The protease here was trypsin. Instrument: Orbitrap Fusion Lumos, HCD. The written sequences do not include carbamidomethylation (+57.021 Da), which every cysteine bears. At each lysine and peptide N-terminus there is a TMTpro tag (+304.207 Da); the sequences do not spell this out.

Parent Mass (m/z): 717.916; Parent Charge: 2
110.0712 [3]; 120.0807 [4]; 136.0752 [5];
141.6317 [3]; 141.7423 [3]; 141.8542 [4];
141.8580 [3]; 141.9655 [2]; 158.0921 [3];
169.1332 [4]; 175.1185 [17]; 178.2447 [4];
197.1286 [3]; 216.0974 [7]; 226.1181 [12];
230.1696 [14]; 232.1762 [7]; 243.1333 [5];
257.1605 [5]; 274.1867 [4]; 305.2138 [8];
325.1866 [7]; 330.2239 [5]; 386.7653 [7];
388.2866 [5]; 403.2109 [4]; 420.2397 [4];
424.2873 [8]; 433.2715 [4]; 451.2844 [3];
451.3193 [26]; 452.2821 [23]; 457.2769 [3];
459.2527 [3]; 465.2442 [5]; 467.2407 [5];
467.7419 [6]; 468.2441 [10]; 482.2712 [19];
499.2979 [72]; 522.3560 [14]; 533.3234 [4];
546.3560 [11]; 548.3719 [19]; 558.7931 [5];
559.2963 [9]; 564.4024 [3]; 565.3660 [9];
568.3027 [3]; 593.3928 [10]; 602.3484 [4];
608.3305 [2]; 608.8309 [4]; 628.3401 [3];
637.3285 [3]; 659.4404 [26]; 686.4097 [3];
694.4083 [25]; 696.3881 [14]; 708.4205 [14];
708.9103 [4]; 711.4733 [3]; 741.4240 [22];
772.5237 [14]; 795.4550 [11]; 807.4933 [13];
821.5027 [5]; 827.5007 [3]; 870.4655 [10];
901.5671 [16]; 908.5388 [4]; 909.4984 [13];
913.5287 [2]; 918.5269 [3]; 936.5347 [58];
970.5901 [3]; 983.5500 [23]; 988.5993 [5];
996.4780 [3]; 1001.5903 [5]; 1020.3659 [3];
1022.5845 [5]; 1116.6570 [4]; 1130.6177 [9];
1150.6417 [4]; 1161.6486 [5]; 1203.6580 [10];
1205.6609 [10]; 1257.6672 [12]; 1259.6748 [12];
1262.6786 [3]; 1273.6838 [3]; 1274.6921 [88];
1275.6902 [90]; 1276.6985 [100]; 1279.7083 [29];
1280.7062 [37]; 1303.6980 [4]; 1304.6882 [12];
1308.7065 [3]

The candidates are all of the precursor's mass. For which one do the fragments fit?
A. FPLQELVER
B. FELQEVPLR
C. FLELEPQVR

Answer: C

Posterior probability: 0.99
Peak identities:
immonium F: 120.0807
y1-NH3: 158.0921
y1: 175.1185
y2-NH3: 257.1605
y2: 274.1867
whole tag: 305.2138
internal PQV: 325.1866
a1: 424.2873
b1: 452.2821
internal LEPQ: 468.2441
y4-NH3: 482.2712
y4: 499.2979
b2: 565.3660
y5: 628.3401
b3: 694.4083
p-H2O^2: 708.9103
y6: 741.4240
b4: 807.4933
y7: 870.4655
a5: 908.5388
b5-H2O: 918.5269
b5: 936.5347
y8: 983.5500
b7: 1161.6486